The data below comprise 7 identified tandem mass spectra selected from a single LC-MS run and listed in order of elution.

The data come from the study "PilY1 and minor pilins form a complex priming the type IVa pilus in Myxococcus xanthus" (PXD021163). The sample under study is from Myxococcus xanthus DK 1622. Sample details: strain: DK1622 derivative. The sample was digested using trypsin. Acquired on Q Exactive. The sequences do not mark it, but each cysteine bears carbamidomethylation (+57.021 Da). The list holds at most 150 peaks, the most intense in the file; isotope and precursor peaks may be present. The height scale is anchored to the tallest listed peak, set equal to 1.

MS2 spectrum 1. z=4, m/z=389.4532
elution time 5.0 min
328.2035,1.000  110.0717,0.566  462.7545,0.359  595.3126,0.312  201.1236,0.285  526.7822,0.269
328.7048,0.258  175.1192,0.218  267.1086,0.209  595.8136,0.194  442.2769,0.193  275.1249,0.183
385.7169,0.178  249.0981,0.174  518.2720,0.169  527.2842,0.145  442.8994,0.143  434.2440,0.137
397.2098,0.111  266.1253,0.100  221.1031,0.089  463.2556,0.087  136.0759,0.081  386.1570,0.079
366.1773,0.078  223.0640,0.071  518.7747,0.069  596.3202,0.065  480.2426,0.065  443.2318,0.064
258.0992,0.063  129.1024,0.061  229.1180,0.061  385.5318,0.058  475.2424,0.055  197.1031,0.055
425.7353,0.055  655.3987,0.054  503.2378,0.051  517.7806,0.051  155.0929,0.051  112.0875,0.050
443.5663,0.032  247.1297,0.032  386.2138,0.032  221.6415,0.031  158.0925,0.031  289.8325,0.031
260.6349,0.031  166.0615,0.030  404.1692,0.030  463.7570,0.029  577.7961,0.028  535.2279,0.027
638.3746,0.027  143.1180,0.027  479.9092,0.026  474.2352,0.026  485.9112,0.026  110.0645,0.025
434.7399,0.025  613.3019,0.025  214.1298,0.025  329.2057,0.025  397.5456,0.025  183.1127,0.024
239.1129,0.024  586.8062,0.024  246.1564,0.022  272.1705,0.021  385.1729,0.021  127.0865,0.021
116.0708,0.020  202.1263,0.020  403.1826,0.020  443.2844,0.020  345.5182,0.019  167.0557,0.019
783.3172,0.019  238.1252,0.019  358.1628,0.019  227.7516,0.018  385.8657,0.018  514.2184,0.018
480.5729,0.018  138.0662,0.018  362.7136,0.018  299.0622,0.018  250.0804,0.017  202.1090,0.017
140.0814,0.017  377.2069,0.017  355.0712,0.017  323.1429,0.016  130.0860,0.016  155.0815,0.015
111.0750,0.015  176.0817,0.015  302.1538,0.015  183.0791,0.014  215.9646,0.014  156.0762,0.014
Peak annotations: 110.0717 (imm. H), 111.0750 (imm. H isotope), 112.0875 (imm. R-NH3), 127.0865 (internal GP-CO), 155.0815 (internal GP), 158.0925 (y1-NH3), 175.1192 (y1), 201.1236 (a2), 202.1263 (a2 isotope), 214.1298 (internal GR), 221.6415 (y4++), 229.1180 (b2), 239.1129 (internal EH-CO), 246.1564 (y2), 247.1297 (internal HH-CO), 249.0981 (internal EH-H2O), 266.1253 (internal HQ), 267.1086 (internal EH), 275.1249 (internal HH), 289.8325 (y8+++), 328.2035 (y6++), 328.7048 (y6++ isotope), 329.2057 (y6++ 2nd isotope), 366.1773 (b3), 377.2069 (y7-NH3++), 385.7169 (y7++), 386.1570 (internal EHH-H2O), 397.2098 (y11+++), 397.5456 (y11+++ isotope), 403.1826 (internal HHQ), 404.1692 (internal EHH), 434.2440 (y8++), 442.2769 (y4), 442.8994 (y12+++), 443.2318 (y12+++ isotope), 443.2844 (y4 isotope), 443.5663 (y12+++ 2nd isotope), 462.7545 (y9++), 463.2556 (y9++ isotope), 463.7570 (y9++ 2nd isotope), 475.2424 (a4), 485.9112 (y13+++), 503.2378 (b4), 517.7806 (y10-H2O++), 518.2720 (y10-NH3++), 518.7747 (y10-NH3++ isotope), 526.7822 (y10++), 527.2842 (y10++ isotope), 595.3126 (y11++), 595.8136 (y11++ isotope), 596.3202 (y11++ 2nd isotope), 638.3746 (y6-NH3), 655.3987 (y6)
Candidate: VEHHQGPDGRPVAR
Confidence: near certain, 99%
Alternative assignments: none in contention

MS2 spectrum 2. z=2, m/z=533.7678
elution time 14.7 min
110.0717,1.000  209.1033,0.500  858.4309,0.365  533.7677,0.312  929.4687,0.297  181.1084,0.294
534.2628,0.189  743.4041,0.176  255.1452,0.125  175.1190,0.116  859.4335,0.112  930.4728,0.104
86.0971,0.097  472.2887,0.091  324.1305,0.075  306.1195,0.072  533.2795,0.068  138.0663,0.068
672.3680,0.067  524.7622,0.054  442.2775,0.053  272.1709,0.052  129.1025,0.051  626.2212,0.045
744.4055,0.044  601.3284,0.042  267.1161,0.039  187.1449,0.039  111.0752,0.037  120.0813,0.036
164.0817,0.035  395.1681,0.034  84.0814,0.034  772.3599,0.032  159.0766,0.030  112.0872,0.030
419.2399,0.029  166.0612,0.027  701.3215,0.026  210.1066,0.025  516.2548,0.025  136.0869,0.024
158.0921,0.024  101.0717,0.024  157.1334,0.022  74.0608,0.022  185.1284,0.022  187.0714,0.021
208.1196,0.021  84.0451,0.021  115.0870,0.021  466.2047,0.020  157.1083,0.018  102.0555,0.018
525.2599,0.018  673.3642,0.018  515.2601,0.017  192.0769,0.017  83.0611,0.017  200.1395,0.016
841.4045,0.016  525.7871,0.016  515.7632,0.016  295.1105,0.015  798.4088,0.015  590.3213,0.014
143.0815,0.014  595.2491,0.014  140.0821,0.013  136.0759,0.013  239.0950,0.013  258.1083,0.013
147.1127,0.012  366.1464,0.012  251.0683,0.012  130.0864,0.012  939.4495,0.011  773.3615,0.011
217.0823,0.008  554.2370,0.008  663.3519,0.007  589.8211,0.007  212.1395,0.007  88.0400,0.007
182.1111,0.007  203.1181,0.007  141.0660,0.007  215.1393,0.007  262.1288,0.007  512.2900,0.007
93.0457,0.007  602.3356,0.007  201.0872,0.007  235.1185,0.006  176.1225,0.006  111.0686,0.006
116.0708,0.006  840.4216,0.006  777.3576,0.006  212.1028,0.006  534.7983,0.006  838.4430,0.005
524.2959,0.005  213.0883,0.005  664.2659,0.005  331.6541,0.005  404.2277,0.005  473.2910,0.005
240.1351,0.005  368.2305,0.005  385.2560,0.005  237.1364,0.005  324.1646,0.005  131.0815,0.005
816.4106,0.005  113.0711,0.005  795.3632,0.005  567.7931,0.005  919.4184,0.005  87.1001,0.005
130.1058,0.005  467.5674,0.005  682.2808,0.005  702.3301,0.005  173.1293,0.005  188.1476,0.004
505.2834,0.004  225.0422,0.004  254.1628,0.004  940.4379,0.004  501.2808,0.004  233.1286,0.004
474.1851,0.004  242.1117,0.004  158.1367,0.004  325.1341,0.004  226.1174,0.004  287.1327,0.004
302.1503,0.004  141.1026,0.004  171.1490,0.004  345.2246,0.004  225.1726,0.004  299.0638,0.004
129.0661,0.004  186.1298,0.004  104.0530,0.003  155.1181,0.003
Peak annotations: 84.0451 (imm. E-H2O), 86.0971 (imm. L/I), 87.1001 (imm. L/I isotope), 88.0400 (imm. D), 102.0555 (imm. E), 110.0717 (imm. H), 111.0752 (imm. H isotope), 112.0872 (imm. R-NH3), 115.0870 (internal AA-CO), 143.0815 (internal AA), 157.1083 (y1-H2O), 158.0921 (y1-NH3), 159.0766 (internal AD-CO), 175.1190 (y1), 176.1225 (y1 isotope), 181.1084 (a2), 182.1111 (a2 isotope), 187.0714 (internal AD), 201.0872 (internal AE), 209.1033 (b2), 210.1066 (b2 isotope), 217.0823 (internal ES), 254.1628 (y2-H2O), 255.1452 (y2-NH3), 258.1083 (internal ADA), 272.1709 (y2), 306.1195 (b3-H2O), 324.1305 (b3), 325.1341 (b3 isotope), 368.2305 (y3-NH3), 385.2560 (y3), 395.1681 (b4), 466.2047 (b5), 472.2887 (y4), 473.2910 (y4 isotope), 524.7622 (parent-H2O++), 525.2599 (parent-H2O++ isotope), 533.7677 (parent++), 595.2491 (b6), 601.3284 (y5), 602.3356 (y5 isotope), 664.2659 (b7-H2O), 672.3680 (y6), 682.2808 (b7), 743.4041 (y7), 744.4055 (y7 isotope), 777.3576 (b8-H2O), 795.3632 (b8), 840.4216 (y8-H2O), 841.4045 (y8-NH3), 858.4309 (y8), 859.4335 (y8 isotope), 929.4687 (y9), 930.4728 (y9 isotope)
Candidate: HADAAESLPR
Confidence: near certain, 99%
Alternative assignments: none in contention

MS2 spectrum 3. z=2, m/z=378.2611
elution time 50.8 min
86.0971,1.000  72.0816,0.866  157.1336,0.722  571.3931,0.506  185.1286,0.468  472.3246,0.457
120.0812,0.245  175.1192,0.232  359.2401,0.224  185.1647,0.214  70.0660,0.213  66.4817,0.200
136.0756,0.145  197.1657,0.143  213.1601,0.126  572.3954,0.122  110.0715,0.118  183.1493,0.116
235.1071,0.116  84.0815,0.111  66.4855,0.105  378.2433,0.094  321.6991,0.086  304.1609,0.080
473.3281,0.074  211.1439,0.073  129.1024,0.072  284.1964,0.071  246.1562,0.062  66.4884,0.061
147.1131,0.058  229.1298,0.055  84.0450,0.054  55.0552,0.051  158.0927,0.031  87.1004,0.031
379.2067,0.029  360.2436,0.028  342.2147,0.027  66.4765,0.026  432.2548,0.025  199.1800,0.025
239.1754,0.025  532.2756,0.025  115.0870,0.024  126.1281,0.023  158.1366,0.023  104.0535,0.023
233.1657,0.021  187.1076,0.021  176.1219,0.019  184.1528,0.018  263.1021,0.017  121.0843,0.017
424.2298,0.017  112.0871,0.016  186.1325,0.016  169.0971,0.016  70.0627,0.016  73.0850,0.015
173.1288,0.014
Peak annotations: 72.0816 (imm. V), 73.0850 (imm. V isotope), 86.0971 (imm. L/I), 87.1004 (imm. L/I isotope), 112.0871 (imm. R-NH3), 157.1336 (a2), 158.0927 (y1-NH3), 158.1366 (a2 isotope), 175.1192 (y1), 176.1219 (y1 isotope), 185.1286 (b2), 185.1647 (internal LV-CO), 186.1325 (b2 isotope), 213.1601 (internal LV), 229.1298 (y2-NH3), 246.1562 (y2), 284.1964 (b3), 342.2147 (y3-NH3), 359.2401 (y3), 360.2436 (y3 isotope), 472.3246 (y4), 473.3281 (y4 isotope), 571.3931 (y5), 572.3954 (y5 isotope)
Candidate: ALVLLAR
Confidence: near certain, 98%
Alternative assignments: none in contention

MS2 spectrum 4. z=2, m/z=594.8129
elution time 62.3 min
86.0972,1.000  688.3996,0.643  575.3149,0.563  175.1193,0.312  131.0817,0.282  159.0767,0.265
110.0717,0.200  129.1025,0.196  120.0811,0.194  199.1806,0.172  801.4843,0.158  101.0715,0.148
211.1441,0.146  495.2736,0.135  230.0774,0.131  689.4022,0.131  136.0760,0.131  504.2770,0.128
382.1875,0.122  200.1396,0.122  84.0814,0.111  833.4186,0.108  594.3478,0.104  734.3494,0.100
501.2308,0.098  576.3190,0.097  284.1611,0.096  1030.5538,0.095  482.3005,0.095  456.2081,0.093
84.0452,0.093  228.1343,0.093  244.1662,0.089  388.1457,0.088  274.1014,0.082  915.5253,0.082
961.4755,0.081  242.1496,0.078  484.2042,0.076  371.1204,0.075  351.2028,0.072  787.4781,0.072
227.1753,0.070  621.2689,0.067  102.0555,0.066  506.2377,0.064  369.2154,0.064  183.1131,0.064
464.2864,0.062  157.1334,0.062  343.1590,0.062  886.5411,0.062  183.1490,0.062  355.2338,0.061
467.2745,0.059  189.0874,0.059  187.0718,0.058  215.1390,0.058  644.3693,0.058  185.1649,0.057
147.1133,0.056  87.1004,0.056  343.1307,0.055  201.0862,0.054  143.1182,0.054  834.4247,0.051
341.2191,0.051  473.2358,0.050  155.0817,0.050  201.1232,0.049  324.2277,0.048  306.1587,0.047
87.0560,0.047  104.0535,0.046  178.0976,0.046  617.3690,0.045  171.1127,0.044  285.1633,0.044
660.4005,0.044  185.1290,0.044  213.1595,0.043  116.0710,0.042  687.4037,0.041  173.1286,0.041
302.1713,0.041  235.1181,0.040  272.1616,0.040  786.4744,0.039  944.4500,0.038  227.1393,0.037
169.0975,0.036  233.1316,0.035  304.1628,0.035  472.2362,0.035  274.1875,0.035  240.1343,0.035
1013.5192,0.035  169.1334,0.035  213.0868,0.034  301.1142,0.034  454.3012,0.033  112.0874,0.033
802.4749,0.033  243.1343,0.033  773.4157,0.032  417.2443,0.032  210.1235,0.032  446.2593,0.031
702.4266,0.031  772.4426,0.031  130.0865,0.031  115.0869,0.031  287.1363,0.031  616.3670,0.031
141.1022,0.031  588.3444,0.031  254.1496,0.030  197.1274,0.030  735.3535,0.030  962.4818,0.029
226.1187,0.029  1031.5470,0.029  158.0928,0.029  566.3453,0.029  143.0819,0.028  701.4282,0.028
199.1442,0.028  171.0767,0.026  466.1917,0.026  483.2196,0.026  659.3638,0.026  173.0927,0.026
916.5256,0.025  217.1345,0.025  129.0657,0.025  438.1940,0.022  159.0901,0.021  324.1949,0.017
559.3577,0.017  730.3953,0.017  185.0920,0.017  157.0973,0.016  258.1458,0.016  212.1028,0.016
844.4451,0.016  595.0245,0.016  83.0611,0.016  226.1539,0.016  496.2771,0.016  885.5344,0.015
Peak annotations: 84.0452 (imm. E-H2O), 86.0972 (imm. L/I), 87.0560 (imm. N), 87.1004 (imm. L/I isotope), 102.0555 (imm. E), 112.0874 (imm. R-NH3), 131.0817 (a2), 157.1334 (internal IA-CO), 158.0928 (y1-NH3), 159.0767 (b2), 173.1286 (internal SL-CO), 175.1193 (y1), 183.1131 (internal SL-H2O), 185.1290 (internal IA), 187.0718 (internal AD), 199.1806 (internal LI-CO), 200.1396 (internal NL-CO), 201.1232 (internal SL), 215.1390 (internal LE-CO), 227.1753 (internal LI), 228.1343 (internal NL), 230.0774 (internal DN), 243.1343 (internal LE), 254.1496 (internal IAS-H2O), 272.1616 (internal IAS), 274.1014 (b3), 287.1363 (y2-NH3), 301.1142 (internal ADN), 304.1628 (y2), 341.2191 (internal NLI), 343.1590 (internal DNL), 371.1204 (b4-NH3), 388.1457 (b4), 417.2443 (y3), 473.2358 (a5), 483.2196 (b5-H2O), 484.2042 (b5-NH3), 501.2308 (b5), 504.2770 (y4), 575.3149 (y5), 576.3190 (y5 isotope), 688.3996 (y6), 689.4022 (y6 isotope), 801.4843 (y7), 915.5253 (y8), 916.5256 (y8 isotope), 1013.5192 (y9-NH3), 1030.5538 (y9)
Candidate: SADNLIASLER
Confidence: near certain, 99%
Alternative assignments: none in contention

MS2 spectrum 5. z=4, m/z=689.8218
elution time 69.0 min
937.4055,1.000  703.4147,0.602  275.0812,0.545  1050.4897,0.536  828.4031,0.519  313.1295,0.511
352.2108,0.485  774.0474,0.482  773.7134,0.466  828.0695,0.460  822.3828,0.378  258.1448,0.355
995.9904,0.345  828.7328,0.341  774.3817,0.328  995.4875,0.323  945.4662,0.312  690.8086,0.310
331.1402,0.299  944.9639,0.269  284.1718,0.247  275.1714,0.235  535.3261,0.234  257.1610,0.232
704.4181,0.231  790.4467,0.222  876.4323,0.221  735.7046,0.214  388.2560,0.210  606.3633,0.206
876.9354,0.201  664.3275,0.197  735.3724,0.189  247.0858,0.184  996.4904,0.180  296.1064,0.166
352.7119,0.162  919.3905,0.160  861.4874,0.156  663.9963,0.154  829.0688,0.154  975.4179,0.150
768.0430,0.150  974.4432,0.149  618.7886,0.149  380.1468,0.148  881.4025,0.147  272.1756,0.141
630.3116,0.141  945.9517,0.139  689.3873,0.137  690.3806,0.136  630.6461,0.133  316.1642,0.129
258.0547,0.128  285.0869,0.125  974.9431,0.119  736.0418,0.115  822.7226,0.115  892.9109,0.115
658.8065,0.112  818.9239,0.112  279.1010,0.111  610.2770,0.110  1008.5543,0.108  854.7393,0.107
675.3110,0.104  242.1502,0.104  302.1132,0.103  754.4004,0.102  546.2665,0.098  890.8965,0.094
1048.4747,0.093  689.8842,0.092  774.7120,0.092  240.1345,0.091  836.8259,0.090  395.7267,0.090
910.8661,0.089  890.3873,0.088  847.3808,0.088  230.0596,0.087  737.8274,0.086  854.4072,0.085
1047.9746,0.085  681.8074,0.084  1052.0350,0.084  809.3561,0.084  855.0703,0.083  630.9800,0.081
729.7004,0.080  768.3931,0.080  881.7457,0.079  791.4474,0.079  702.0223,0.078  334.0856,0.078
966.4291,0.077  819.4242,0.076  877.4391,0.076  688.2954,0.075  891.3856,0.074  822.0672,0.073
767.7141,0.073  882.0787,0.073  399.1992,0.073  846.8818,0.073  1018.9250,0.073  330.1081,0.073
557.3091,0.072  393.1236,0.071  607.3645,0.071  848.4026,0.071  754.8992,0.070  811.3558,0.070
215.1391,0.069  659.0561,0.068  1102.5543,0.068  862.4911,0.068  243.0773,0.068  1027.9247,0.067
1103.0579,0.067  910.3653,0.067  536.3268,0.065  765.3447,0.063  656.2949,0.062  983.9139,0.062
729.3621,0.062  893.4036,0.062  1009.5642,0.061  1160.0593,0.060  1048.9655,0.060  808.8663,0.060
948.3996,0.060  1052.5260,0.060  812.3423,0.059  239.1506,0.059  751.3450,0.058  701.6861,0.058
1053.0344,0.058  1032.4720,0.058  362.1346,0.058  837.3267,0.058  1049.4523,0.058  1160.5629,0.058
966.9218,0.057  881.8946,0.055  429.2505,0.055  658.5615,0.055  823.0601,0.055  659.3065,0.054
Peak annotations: 215.1391 (internal TL), 242.1502 (internal LQ), 247.0858 (a2), 257.1610 (y2-H2O), 258.0547 (b2-NH3), 258.1448 (y2-NH3), 275.0812 (b2), 275.1714 (y2), 316.1642 (internal PAF), 352.2108 (y6++), 352.7119 (y6++ isotope), 362.1346 (internal YDT-H2O), 380.1468 (internal YDT), 388.2560 (y3), 395.7267 (y7++), 429.2505 (internal PAFL), 535.3261 (y4), 536.3268 (y4 isotope), 557.3091 (internal PAFLQ), 606.3633 (y5), 607.3645 (y5 isotope), 630.3116 (y16+++), 630.6461 (y16+++ isotope), 630.9800 (y16+++ 2nd isotope), 663.9963 (y17+++), 664.3275 (y17+++ isotope), 701.6861 (y18+++), 702.0223 (y18+++ isotope), 703.4147 (y6), 704.4181 (y6 isotope), 735.3724 (y19+++), 735.7046 (y19+++ isotope), 736.0418 (y19+++ 2nd isotope), 754.4004 (y13++), 754.8992 (y13++ isotope), 773.7134 (y20+++), 774.0474 (y20+++ isotope), 774.3817 (y20+++ 2nd isotope), 774.7120 (y20+++ 3rd isotope), 790.4467 (y7), 791.4474 (y7 isotope), 818.9239 (y14++), 819.4242 (y14++ isotope), 828.0695 (y21+++), 828.4031 (y21+++ isotope), 828.7328 (y21+++ 2nd isotope), 829.0688 (y21+++ 3rd isotope), 861.4874 (y8), 862.4911 (y8 isotope), 876.4323 (y15++), 876.9354 (y15++ isotope), 877.4391 (y15++ 2nd isotope), 944.9639 (y16++), 945.4662 (y16++ isotope), 948.3996 (b15++), 983.9139 (b16++), 995.4875 (y17++), 995.9904 (y17++ isotope), 996.4904 (y17++ 2nd isotope), 1008.5543 (y9), 1009.5642 (y9 isotope), 1018.9250 (b17-NH3++), 1052.0350 (y18++), 1102.5543 (y19++), 1103.0579 (y19++ isotope), 1160.0593 (y20++), 1160.5629 (y20++ isotope)
Candidate: NCYDTLTHDEERDVFASPAFLQK
Confidence: near certain, 99%
Alternative assignments: none in contention
Probable second peptide in the scan: GSWIDFEFDHK [z=2] - 284.1718 (y2), 331.1402 (b3), 399.1992 (y3), 546.2665 (y4), 675.3110 (y5), 822.3828 (y6), 937.4055 (y7), 1050.4897 (y8)

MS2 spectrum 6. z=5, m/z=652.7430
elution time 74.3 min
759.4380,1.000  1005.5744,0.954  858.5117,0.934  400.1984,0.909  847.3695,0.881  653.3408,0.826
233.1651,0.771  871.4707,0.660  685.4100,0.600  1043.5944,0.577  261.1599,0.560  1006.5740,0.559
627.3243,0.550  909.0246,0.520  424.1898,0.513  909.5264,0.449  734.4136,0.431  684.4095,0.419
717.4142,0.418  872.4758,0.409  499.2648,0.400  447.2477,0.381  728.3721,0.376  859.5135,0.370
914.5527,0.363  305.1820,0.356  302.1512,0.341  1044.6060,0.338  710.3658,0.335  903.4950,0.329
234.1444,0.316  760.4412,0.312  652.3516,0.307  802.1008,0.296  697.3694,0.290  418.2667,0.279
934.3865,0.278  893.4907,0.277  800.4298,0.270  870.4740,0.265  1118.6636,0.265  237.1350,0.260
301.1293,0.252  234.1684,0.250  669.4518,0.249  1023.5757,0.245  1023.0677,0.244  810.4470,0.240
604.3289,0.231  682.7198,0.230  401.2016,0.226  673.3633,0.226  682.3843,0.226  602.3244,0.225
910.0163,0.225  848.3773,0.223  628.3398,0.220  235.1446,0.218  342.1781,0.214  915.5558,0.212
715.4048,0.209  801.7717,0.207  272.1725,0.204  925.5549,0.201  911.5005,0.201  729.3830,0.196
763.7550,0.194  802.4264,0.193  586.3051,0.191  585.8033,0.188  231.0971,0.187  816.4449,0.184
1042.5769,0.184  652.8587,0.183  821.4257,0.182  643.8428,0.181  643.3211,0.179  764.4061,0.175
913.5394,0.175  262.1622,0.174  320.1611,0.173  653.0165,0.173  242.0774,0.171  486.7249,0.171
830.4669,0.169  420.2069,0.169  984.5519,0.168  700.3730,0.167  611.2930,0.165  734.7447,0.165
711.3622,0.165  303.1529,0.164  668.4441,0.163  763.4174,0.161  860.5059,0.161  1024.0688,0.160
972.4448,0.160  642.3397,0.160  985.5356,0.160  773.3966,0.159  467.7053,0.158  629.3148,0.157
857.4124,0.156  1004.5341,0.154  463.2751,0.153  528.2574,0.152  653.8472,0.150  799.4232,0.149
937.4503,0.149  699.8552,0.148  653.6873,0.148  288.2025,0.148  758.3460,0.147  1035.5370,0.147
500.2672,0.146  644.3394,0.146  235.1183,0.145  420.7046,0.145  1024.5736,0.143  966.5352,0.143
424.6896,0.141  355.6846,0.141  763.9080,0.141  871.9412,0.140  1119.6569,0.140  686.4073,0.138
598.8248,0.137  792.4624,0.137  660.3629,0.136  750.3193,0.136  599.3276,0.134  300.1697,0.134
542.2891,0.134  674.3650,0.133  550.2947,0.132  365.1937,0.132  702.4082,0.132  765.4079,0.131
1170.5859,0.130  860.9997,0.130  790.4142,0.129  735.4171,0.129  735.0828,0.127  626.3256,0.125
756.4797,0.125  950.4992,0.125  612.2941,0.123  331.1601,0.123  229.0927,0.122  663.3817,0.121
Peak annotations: 229.0927 (internal GGN), 234.1444 (y2), 235.1446 (a2), 305.1820 (y3), 342.1781 (internal GGNI), 355.6846 (b6-H2O++), 365.1937 (internal HVQ), 400.1984 (b3), 401.2016 (b3 isotope), 418.2667 (y4), 420.2069 (b7-H2O++), 420.7046 (b7-H2O++ isotope), 486.7249 (b8++), 499.2648 (b4), 500.2672 (b4 isotope), 528.2574 (internal YHVQ), 599.3276 (a5), 627.3243 (b5), 682.3843 (y19+++), 682.7198 (y19+++ isotope), 684.4095 (y7-H2O), 702.4082 (y7), 710.3658 (b6-H2O), 715.4048 (y20+++), 728.3721 (b6), 734.4136 (y21+++), 734.7447 (y21+++ isotope), 735.0828 (y21+++ 2nd isotope), 735.4171 (y21+++ 3rd isotope), 759.4380 (y8), 760.4412 (y8 isotope), 763.4174 (y22+++), 763.7550 (y22+++ isotope), 801.7717 (y23+++), 802.1008 (y23+++ isotope), 857.4124 (b7), 858.5117 (y9), 859.5135 (y9 isotope), 860.5059 (y16++), 860.9997 (y16++ isotope), 909.0246 (y17++), 909.5264 (y17++ isotope), 972.4448 (b8), 1005.5744 (y10), 1006.5740 (y10 isotope), 1023.0677 (y19++), 1023.5757 (y19++ isotope), 1024.0688 (y19++ 2nd isotope), 1024.5736 (y19++ 3rd isotope), 1118.6636 (y11)
Candidate: VYHVQTEDSGVNNPHIITHLFVGGNILASK
Confidence: near certain, 99%
Alternative assignments: none in contention

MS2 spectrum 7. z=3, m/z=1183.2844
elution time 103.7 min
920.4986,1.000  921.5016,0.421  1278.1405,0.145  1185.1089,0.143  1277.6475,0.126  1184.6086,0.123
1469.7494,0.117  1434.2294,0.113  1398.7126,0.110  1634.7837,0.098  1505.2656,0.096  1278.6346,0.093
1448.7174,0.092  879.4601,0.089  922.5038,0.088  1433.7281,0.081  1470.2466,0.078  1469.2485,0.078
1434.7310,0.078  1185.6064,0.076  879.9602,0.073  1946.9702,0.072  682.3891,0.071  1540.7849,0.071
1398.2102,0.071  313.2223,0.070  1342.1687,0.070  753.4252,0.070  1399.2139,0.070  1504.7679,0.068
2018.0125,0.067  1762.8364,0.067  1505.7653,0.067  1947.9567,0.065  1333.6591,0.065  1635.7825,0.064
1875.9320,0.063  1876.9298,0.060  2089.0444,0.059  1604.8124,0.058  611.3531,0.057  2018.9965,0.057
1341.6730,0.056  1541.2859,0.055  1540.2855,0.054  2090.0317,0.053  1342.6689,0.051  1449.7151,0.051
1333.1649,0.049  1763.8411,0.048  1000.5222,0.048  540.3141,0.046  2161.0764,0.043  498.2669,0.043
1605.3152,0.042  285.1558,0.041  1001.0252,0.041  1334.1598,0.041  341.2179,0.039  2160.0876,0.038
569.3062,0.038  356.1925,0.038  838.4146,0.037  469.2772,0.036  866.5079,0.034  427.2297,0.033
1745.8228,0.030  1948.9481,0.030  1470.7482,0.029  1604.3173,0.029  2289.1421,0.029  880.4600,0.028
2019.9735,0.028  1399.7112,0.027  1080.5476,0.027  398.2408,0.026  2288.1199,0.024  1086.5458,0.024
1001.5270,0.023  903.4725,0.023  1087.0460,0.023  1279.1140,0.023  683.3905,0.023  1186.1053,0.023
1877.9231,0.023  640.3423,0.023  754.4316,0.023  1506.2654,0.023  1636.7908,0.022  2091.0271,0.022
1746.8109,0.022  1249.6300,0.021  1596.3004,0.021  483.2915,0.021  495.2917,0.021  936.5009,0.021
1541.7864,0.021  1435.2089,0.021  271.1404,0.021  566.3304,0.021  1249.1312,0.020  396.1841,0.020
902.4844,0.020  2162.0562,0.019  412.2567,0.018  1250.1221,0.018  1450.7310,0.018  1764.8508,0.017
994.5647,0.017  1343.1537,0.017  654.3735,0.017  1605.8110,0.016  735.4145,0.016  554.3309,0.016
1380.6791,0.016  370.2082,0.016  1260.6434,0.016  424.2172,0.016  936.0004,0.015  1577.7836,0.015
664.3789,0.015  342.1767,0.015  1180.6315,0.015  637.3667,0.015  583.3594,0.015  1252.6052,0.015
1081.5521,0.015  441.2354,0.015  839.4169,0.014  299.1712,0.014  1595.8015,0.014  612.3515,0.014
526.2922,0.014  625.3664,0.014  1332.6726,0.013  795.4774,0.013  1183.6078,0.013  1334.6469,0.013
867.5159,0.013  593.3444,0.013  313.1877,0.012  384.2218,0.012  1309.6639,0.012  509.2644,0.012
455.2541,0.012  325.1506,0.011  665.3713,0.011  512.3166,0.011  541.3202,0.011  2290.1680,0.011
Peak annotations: 271.1404 (internal QAA), 285.1558 (internal GVQ), 299.1712 (internal VQA), 313.1877 (internal ALQ), 313.2223 (a4), 341.2179 (b4), 342.1767 (internal QAAA), 356.1925 (internal GVQA), 370.2082 (internal VQAA), 384.2218 (internal AALQ), 398.2408 (internal LGVQ), 469.2772 (b5), 509.2644 (y9-H2O++), 512.3166 (a6), 540.3141 (b6), 541.3202 (b6 isotope), 583.3594 (a7), 593.3444 (b7-H2O), 611.3531 (b7), 612.3515 (b7 isotope), 664.3789 (b8-H2O), 682.3891 (b8), 683.3905 (b8 isotope), 735.4145 (b9-H2O), 753.4252 (b9), 754.4316 (b9 isotope), 866.5079 (b10), 867.5159 (b10 isotope), 879.4601 (y15++), 879.9602 (y15++ isotope), 880.4600 (y15++ 2nd isotope), 902.4844 (y8-H2O), 903.4725 (y8-NH3), 920.4986 (y8), 921.5016 (y8 isotope), 922.5038 (y8 2nd isotope), 936.0004 (y16++), 936.5009 (y16++ isotope), 994.5647 (b11), 1000.5222 (y17++), 1001.0252 (y17++ isotope), 1001.5270 (y17++ 2nd isotope), 1086.5458 (y19++), 1087.0460 (y19++ isotope), 1180.6315 (b13), 1249.1312 (y22++), 1249.6300 (y22++ isotope), 1250.1221 (y22++ 2nd isotope), 1260.6434 (y11), 1277.6475 (y23++), 1278.1405 (y23++ isotope), 1278.6346 (y23++ 2nd isotope), 1332.6726 (y24-H2O++), 1333.1649 (y24-NH3++), 1333.6591 (y24-NH3++ isotope), 1334.1598 (y24-NH3++ 2nd isotope), 1341.6730 (y24++), 1342.1687 (y24++ isotope), 1342.6689 (y24++ 2nd isotope), 1398.2102 (y25++), 1398.7126 (y25++ isotope), 1399.2139 (y25++ 2nd isotope), 1399.7112 (y25++ 3rd isotope), 1433.7281 (y26++), 1434.2294 (y26++ isotope), 1434.7310 (y26++ 2nd isotope), 1469.2485 (y27++), 1469.7494 (y27++ isotope), 1470.2466 (y27++ 2nd isotope), 1470.7482 (y27++ 3rd isotope), 1504.7679 (y28++), 1505.2656 (y28++ isotope), 1505.7653 (y28++ 2nd isotope), 1506.2654 (y28++ 3rd isotope), 1540.2855 (b31++), 1540.7849 (b31++ isotope), 1541.2859 (b31++ 2nd isotope), 1541.7864 (b31++ 3rd isotope), 1595.8015 (y30-NH3++), 1596.3004 (y30-NH3++ isotope), 1604.3173 (y30++), 1604.8124 (y30++ isotope), 1605.3152 (y30++ 2nd isotope), 1605.8110 (y30++ 3rd isotope)
Candidate: ALGVQAAAALQGEPVGDELPPFRPQDPPGSLFFR
Confidence: near certain, 99%
Alternative assignments: none in contention